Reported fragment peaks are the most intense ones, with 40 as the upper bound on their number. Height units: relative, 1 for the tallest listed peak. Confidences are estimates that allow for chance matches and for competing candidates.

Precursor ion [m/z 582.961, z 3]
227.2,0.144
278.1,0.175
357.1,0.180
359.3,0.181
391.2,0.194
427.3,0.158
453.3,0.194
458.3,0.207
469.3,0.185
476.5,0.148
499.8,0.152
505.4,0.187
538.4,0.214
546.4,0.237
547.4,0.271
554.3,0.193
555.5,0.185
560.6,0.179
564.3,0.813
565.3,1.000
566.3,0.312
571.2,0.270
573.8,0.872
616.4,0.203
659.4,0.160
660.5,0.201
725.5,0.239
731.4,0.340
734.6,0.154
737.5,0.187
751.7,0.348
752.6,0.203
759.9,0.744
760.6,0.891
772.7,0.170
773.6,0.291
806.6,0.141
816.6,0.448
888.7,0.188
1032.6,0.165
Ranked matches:
#1 EVDTATHYVSWTIPK, probability 99%
Modified residues: none
Chemical formula: C80H119N19O25
Calculated monoisotopic mass: 1745.8625 Da
Explained intensity: 18%
Cleavages seen: 5 of 14
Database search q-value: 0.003
Observed mass: 1745.861 Da
What each peak is:
227.2,0.144 <y_2-17>
278.1,0.175 <?>
357.1,0.180 <y_3>
359.3,0.181 <?>
391.2,0.194 <?>
427.3,0.158 <b_4-18>
453.3,0.194 <?>
458.3,0.207 <y_4>
469.3,0.185 <?>
476.5,0.148 <?>
499.8,0.152 <b_9-18(2+)>
505.4,0.187 <?>
538.4,0.214 <?>
546.4,0.237 <?>
547.4,0.271 <?>
554.3,0.193 <?>
555.5,0.185 <?>
560.6,0.179 <?>
564.3,0.813 <?>
565.3,1.000 <?>
566.3,0.312 <?>
571.2,0.270 <?>
573.8,0.872 <?>
616.4,0.203 <y_10(2+)>
659.4,0.160 <?>
660.5,0.201 <?>
725.5,0.239 <?>
731.4,0.340 <y_6>
734.6,0.154 <?>
737.5,0.187 <?>
751.7,0.348 <?>
752.6,0.203 <?>
759.9,0.744 <y_13(2+)>
760.6,0.891 <?>
772.7,0.170 <?>
773.6,0.291 <?>
806.6,0.141 <?>
816.6,0.448 <?>
888.7,0.188 <?>
1032.6,0.165 <?>

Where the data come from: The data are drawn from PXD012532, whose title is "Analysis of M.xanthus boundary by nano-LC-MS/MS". Sample organism: Myxococcus xanthus DK 1622. Proteomics of Myxococcus xanthus colony boundaries formed between wild-type DK1622 and the incompatible immunity mutant ΔMXAN_0049 on agar plates. Cells from the boundary zone are compared with cells from non-boundary interaction zones (DK1622 against DK1622 and ΔMXAN_0049 against ΔMXAN_0049), with three biological replicates each. The sample: strain: DK1622; material: colony cells from interaction zone; medium: CTT agar (1.5%); pairing: wild type with wild type (non-boundary); genotype: wild type. The digest was prepared with trypsin. Fragmentation was carried out by CID, with LTQ Orbitrap Velos as the instrument. Low-resolution MS/MS; allow 0.5 m/z on fragment masses.